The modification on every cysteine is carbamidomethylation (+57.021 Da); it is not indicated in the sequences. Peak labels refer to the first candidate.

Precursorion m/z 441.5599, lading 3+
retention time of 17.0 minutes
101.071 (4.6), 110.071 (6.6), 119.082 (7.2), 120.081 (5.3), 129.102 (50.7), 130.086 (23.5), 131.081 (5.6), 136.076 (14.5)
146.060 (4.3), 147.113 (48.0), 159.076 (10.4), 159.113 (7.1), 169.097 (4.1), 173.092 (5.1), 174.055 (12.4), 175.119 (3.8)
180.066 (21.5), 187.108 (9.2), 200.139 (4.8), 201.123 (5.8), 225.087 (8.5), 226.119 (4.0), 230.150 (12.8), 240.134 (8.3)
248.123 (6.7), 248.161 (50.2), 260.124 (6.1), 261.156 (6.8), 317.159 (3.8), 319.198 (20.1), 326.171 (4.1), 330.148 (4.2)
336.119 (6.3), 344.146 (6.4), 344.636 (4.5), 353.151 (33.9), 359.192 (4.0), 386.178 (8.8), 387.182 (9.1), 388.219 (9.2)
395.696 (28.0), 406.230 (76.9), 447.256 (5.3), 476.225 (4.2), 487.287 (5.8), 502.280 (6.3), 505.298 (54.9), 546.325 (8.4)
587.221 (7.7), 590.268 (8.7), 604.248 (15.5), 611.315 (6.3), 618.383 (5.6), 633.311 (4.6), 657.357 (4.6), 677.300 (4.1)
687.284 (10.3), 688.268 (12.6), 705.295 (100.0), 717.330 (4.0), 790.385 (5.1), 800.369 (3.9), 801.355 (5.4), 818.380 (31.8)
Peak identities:
147.113,y1 +K
248.161,y2 +T
319.198,y3 +A
406.230,y4 +S
505.298,y5 +V
618.383,y6 +L
502.280,y9(2+) +RND
611.315,y10(2+) +W[Dioxidation]
476.225,b3 +TW[Dioxidation]R
590.268,b4 +N
705.295,b5 +D
353.151,b5(2+)
818.380,b6 +L
129.102,y1-H2O
130.086,y1-NH3
230.150,y2-H2O
388.219,y4-H2O
487.287,y5-H2O
687.284,b5-H2O
688.268,b5-NH3
344.146,b5-H2O(2+)
344.636,b5-NH3(2+)
800.369,b6-H2O
801.355,b6-NH3
677.300,a5
790.385,a6
131.081,int. SA-CO
159.076,int. SA
159.113,int. VS-CO
169.097,int. VS-H2O
173.092,int. AT
187.108,int. VS
260.124,int. SAT
359.192,int. VSAT
386.178,int. RND
604.248,int. W[Dioxidation]RND
Candidate sequences:
  TW[Dioxidation]RNDLVSATK, 90%
Modifications: dioxidation on W2
Calculated mass: 1321.6626 Da
Precursor mass error: -3.6 ppm
Matched intensity: 76%
Backbone bonds with an ion: 10 of 10
Protein's organism: Mus musculus
Neutral mass: 1321.658 Da
Residues whose order the peaks leave open: none

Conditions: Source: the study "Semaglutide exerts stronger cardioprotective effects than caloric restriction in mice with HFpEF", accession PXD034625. Source organism: Mus musculus. Proteins from plasma digested with trypsin, peptides fractionated offline (Dionex Ultimate 3000), separated by Easy-nLC 1200 and measured on Orbitrap Exploris 480 or Q Exactive HF; DDA library runs, DIA for samples. The proteins underwent trypsin digestion. Fragmentation = HCD.